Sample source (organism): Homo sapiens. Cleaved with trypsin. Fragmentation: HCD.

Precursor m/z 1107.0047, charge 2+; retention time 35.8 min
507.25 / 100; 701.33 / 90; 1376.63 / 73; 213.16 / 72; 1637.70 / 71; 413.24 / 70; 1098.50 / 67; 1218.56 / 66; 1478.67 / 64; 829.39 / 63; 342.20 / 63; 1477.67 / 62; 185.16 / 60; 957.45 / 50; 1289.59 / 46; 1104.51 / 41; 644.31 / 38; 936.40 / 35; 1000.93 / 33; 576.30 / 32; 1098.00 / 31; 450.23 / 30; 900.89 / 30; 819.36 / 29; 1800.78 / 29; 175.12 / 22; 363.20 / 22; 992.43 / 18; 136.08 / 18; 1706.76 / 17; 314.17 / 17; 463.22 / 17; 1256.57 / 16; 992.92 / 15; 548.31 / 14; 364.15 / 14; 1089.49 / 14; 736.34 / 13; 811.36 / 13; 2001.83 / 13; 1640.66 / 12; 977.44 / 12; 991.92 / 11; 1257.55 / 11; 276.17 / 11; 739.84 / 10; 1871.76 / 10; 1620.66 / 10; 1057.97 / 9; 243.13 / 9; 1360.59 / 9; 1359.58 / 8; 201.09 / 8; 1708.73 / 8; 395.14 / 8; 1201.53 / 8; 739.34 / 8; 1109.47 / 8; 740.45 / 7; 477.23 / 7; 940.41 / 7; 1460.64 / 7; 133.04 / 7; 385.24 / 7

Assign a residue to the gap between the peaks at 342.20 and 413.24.
Delta = 71.04; match: alanine (A) (residue mass 71.04).

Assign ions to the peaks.
imm(C(cam)) 133.04
imm(Y) 136.08
y1 175.12
a2 185.16
int EA 201.09
b2 213.16
int IE 243.13
y2 276.17
int IEA 314.17
b3 342.20
y3 363.20
a4 385.24
int AYC[+57.0215] 395.14
b4 413.24
y4 450.23
int IEAY 477.23
y5 507.25
a5 548.31
b5 576.30
y6 644.31
y7 701.33
y14^2+ 739.34
y14^2+ M+1 739.84
y15^2+ 819.36
y8 829.39
y16^2+ 900.89
y17^2+ 936.40
y9-NH3 940.41
y9 957.45
b9-H2O 977.44
y18-H2O^2+ 991.92
y18-H2O^2+ M+1 992.43
y18^2+ 1000.93
parent-H2O^2+ 1098.00
parent-NH3^2+ 1098.50
y10 1104.51
y11-NH3 1201.53
y11 1218.56
b11 1256.57
y12 1289.59
y13 1376.63
y14-NH3 1460.64
y14 1477.67
y14 M+1 1478.67
y15 1637.70
b15 1706.76
y16 1800.78

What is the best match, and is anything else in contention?
VIEAYC[+57.0215]TSANFQQGHGSSTR
Posterior probability: 99%

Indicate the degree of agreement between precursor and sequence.
The expected m/z is 1107.0056, making the error -0.9 ppm.

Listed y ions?
y1, y2, y3, y4, y5, y6, y7, y8, y9, y10, y11, y12, y13, y14, y15, y16, y17 and y18.

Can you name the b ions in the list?
b2, b3, b4, b5, b11 and b15.